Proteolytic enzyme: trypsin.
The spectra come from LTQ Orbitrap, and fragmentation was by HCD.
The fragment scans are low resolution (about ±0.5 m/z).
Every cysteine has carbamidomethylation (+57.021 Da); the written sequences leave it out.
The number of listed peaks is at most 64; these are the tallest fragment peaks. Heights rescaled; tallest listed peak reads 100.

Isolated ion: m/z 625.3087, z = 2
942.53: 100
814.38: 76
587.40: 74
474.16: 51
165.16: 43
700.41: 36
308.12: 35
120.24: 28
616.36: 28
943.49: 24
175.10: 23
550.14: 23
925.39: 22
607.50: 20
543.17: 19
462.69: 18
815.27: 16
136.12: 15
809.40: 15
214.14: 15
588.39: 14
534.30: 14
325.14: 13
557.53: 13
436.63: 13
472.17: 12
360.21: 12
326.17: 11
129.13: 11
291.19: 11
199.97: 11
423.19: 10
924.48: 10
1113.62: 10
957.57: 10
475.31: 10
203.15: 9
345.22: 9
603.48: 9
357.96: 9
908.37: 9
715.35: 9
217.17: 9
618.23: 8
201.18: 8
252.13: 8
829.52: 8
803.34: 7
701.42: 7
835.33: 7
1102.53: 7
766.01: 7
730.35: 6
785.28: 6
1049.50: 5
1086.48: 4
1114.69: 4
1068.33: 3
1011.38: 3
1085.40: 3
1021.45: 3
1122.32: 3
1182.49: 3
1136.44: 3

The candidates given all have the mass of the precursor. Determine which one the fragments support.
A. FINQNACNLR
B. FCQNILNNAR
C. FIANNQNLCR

B
How many b and y ions does each candidate match? 2 for A, 12 for B and 3 for C.

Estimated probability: 0.99
Peak assignments:
| m/z | ion |
|---|---|
| 175.10 | y1 |
| 308.12 | b2 |
| 360.21 | y3 |
| 474.16 | y4 |
| 475.31 | y4 iso1 |
| 550.14 | b4 |
| 587.40 | y5 |
| 588.39 | y5 iso1 |
| 616.36 | parent-H2O(2+) |
| 700.41 | y6 |
| 701.42 | y6 iso1 |
| 814.38 | y7 |
| 815.27 | y7 iso1 |
| 925.39 | y8-NH3 |
| 942.53 | y8 |
| 943.49 | y8 iso1 |
| 1085.40 | y9-NH3 |
| 1102.53 | y9 |